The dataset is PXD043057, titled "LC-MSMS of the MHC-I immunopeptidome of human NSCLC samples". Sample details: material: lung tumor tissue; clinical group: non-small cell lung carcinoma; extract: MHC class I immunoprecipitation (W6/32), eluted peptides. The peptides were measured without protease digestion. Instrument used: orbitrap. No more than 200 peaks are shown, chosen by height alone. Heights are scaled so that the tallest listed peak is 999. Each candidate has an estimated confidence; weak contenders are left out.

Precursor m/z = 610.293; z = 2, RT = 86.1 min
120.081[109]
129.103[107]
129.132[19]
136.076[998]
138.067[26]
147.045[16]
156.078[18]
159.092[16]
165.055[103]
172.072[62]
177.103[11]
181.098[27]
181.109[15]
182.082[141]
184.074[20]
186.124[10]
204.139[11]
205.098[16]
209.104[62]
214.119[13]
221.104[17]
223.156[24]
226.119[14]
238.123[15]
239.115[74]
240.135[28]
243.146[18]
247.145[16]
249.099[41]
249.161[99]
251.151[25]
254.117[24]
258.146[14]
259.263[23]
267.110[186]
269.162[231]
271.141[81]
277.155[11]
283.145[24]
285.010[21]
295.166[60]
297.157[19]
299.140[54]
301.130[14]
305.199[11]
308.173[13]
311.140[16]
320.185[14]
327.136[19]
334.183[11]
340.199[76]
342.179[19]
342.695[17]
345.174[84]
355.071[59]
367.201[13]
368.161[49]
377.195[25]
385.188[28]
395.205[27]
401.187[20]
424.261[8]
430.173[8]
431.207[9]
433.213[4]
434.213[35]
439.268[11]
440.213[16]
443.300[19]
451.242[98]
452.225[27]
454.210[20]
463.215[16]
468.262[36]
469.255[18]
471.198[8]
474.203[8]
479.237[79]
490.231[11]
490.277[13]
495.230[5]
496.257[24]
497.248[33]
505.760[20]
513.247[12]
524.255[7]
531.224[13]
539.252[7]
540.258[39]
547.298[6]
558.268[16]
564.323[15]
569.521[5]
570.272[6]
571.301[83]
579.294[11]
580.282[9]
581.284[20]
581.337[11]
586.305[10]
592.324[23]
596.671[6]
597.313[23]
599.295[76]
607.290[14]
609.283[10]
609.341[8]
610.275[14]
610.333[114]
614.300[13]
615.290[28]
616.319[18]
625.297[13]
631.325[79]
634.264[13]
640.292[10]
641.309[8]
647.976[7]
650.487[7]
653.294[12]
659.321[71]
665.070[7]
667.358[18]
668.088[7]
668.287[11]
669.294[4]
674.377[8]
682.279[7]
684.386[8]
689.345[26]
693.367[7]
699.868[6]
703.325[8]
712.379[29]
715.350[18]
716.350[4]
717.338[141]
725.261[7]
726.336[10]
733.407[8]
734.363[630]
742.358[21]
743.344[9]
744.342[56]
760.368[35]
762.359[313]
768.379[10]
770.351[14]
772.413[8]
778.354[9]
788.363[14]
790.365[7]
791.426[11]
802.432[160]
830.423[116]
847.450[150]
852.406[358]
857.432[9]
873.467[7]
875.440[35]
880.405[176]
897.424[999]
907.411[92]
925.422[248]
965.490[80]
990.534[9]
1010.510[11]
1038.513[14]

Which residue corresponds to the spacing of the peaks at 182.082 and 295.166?
The residue matching the gap of 113.084 is leucine or isoleucine (L/I), residue mass 113.084.

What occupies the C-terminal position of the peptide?
Y, that is, tyrosine.

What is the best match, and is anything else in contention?
HEKGFYYIY - 99%

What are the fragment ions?
| m/z | ion |
|---|---|
| 897.424 | a7+ |
| 136.076 | imm. Y |
| 734.363 | a6+ |
| 762.359 | b6+ |
| 925.422 | b7+ |
| 267.110 | b2+ |
| 182.082 | y1+ |
| 120.081 | imm. F |
| 907.411 | b7-H2O+ |
| 571.301 | a5+ |
| 599.295 | b5+ |
| 239.115 | a2+ |
| 295.166 | y2+ |
| 744.342 | b6-H2O+ |
| 368.161 | internal GFY |
| 249.099 | b2-H2O+ |
| 434.213 | b4-H2O+ |
| 395.205 | b3+ |
| 452.225 | b4+ |
| 377.195 | b3-H2O+ |
| 496.257 | internal KGFY |
| 581.284 | b5-H2O+ |
| 454.210 | b7-H2O++ |
| 463.215 | b7++ |
| 1038.513 | b8+ |
| 531.224 | internal GFYY |
| 277.155 | y2-H2O+ |
| 1010.510 | a8+ |
| 474.203 | internal FYY |

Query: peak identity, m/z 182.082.
The peak at m/z 182.082 is assigned to y1+, which represents the last residue (Y), charge 1+.

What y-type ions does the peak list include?
y1 and y2.

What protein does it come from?
Tumor necrosis factor ligand superfamily member 10 (TNFSF10, P50591), residues 177 to 185.